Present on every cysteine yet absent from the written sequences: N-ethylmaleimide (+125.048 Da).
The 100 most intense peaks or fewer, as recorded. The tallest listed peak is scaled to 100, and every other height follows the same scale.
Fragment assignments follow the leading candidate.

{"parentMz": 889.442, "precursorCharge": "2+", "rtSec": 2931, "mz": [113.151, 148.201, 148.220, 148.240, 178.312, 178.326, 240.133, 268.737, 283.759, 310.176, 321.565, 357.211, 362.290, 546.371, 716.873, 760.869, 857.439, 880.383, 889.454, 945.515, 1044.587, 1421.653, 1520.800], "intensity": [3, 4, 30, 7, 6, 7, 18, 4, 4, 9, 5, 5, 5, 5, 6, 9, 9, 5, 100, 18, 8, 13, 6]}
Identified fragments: {"310.176": "y2", "945.515": "y8", "1044.587": "y9", "1421.653": "y12", "760.869": "y13++", "357.211": "b4", "857.439": "y7-NH3", "240.133": "b3-H2O"}
Shortlist: {"ASVVDDM[Oxidation]VASNHLLYK": 0.90}
Theoretical neutral mass: 1776.8716 Da; Bond coverage: 5 of 15; Precursor neutral mass: 1776.869 Da; Residues the ladder does not order: A1-V3, D5-M7, A9-L14, Y15-K16

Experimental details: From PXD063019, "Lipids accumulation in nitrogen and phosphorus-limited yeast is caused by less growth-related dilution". Organisms in this study: Yarrowia lipolytica and Rhodotorula toruloides. For digestion, trypsin was used. Acquired with HCD fragmentation.